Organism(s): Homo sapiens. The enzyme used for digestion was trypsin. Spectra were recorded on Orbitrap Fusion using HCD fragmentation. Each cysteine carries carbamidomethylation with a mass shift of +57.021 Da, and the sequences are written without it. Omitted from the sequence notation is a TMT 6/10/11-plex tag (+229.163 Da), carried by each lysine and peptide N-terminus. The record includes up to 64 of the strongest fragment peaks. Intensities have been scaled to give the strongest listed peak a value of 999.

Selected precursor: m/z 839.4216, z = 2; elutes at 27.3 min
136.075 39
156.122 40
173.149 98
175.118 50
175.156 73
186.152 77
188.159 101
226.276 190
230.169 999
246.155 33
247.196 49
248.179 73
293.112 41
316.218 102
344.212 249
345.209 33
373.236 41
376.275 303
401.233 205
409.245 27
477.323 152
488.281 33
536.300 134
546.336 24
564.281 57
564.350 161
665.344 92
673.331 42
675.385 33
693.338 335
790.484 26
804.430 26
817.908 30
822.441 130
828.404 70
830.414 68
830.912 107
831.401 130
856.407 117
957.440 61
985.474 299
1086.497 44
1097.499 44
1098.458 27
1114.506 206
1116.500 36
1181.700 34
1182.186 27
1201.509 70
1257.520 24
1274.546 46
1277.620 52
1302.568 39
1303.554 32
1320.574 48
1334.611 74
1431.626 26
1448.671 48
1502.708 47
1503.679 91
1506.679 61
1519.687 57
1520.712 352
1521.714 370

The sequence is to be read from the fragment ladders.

The precursor m/z of 839.4216 at charge 2+ translates to a neutral mass of 1676.829 Da.

From the C-terminus, the y series, with water plus one proton (19.018) as its origin:
y1 376.275: +357.257 = K(+229.16)
y2 477.323: +101.048 = T
y3 564.350: +87.027 = S
y5 822.441: +258.091 = possibly E + E
y(n) 1277.620: +455.179 = an unresolved gap
Delta mass, final y ion to intact peptide (MH+): 400.22 = possibly G + N, after taking off the terminal +229.16 (order not shown)

b-ion series, N-terminus onward, starting at 1.007 (a proton):
b1 344.212: +343.205 = N with the terminal +229.16
b2 401.233: +57.021 = G
b4 693.338: +292.105 = possibly E + Y (order not shown)
b5 856.407: +163.069 = Y
b7 1114.506: +258.099 = possibly E + E
b9 1302.568: +188.062 = possibly G + M, or S + T (order not shown)
Beyond the last b ion, up to the whole peptide (MH+, less water): 357.26 = K(+229.16)

Result: NG{292.105}Y{258.099}STK, incomplete where a mass is shown.

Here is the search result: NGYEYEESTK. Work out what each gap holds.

- YE: calculated 292.106, observed 292.105
- EE: calculated 258.085, observed 258.099
Its calculated mass is 1676.830 Da, and the precursor gives 1676.829.

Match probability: 0.99
Annotated peaks: 136.075 [imm Y]; 230.169 [whole tag]; 316.218 [a1]; 344.212 [b1]; 373.236 [a2]; 376.275 [y1]; 401.233 [b2]; 477.323 [y2]; 536.300 [a3]; 546.336 [y3-18]; 564.350 [y3]; 665.344 [a4]; 675.385 [y4-18]; 693.338 [b4]; 804.430 [y5-18]; 822.441 [y5]; 828.404 [a5]; 830.414 [p-18^2]; 830.912 [p-17^2]; 856.407 [b5]; 1086.497 [a7]; 1097.499 [y7-17]; 1114.506 [b7]; 1201.509 [b8]; 1277.620 [y8]; 1302.568 [b9]; 1334.611 [y9]